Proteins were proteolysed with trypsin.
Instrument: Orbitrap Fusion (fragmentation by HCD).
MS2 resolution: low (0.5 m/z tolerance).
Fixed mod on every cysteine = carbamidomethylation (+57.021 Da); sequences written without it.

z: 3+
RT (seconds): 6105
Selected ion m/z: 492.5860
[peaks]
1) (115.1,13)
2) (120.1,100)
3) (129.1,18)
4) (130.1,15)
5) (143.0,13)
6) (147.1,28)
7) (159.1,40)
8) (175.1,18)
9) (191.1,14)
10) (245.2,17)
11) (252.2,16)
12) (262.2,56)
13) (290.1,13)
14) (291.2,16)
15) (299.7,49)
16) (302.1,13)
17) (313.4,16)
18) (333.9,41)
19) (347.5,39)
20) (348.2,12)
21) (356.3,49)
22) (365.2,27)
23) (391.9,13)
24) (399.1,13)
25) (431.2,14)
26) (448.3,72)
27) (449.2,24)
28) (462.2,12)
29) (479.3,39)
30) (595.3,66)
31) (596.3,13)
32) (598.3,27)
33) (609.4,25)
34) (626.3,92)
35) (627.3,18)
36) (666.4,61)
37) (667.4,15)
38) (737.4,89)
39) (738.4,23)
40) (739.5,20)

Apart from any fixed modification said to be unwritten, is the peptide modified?
No modifications to list.

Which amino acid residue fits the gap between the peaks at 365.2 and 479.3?
The gap comes to 114.1. The residue that fits is asparagine (N), residue mass 114.0.

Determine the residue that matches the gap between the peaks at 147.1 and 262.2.
A difference of 115.1 is observed; it matches aspartate (D), residue mass 115.0.

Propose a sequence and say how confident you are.
1. NLHNFLAAFWDK: 0.99

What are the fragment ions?
- 120.1: imm(F)
- 129.1: y1-H2O
- 147.1: y1
- 159.1: imm(W)
- 262.2: y2
- 333.9: y5++
- 348.2: b3-NH3
- 365.2: b3
- 431.2: y3-NH3
- 448.3: y3
- 449.2: y3 M+1
- 462.2: b4-NH3
- 479.3: b4
- 595.3: y4
- 596.3: y4 M+1
- 609.4: b5-NH3
- 626.3: b5
- 627.3: b5 M+1
- 666.4: y5
- 667.4: y5 M+1
- 737.4: y6
- 738.4: y6 M+1

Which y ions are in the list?
y1, y2, y3, y4, y5 and y6.

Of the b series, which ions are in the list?
b3, b4 and b5.

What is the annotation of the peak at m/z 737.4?
At m/z 737.4 the ion is y6, which denotes the last 6 residues (AAFWDK), charge 1+.

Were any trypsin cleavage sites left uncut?
None were missed.